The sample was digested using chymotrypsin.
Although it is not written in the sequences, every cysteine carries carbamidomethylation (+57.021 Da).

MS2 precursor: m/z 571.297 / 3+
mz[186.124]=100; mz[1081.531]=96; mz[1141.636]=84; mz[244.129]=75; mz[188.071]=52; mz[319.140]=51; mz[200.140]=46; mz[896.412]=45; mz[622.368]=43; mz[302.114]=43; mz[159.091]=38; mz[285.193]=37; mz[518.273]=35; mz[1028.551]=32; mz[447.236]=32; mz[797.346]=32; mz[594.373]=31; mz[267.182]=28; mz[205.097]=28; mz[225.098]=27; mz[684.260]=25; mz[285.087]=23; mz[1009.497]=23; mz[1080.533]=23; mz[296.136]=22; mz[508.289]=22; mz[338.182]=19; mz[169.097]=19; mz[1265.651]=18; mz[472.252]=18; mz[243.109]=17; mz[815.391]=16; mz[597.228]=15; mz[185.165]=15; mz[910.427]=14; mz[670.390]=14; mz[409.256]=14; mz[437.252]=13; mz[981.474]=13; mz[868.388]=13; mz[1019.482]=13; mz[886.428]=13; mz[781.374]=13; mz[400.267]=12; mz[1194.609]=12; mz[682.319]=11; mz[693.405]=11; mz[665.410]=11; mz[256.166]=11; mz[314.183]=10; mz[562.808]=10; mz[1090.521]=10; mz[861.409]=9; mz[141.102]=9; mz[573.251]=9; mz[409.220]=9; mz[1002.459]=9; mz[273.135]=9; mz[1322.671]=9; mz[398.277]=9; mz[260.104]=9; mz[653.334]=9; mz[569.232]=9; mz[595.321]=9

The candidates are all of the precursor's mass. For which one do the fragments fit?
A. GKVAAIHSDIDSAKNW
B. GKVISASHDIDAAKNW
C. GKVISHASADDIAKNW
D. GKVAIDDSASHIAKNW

The answer is C, GKVISHASADDIAKNW. Count the b and y ions that match: 8 for A, 10 for B, 15 for C and 9 for D.

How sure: 99%
Annotated peaks: 186.124 b2, 1081.531 b11, 319.140 y2, 200.140 internal-AK, 622.368 b6, 302.114 y2-NH3, 159.091 imm W, 285.193 b3, 518.273 y4, 447.236 y3, 594.373 a6, 267.182 b3-H2O, 205.097 y1, 225.098 internal-SH, 296.136 internal-SHA, 338.182 internal-ISH, 169.097 b2-NH3, 1265.651 b13, 437.252 internal-VISH, 1019.482 y9, 1194.609 b12, 693.405 b7, 665.410 a7, 314.183 internal-AKN, 1090.521 y10, 861.409 y7, 409.220 internal-ISHA, 1002.459 y9-NH3, 398.277 b4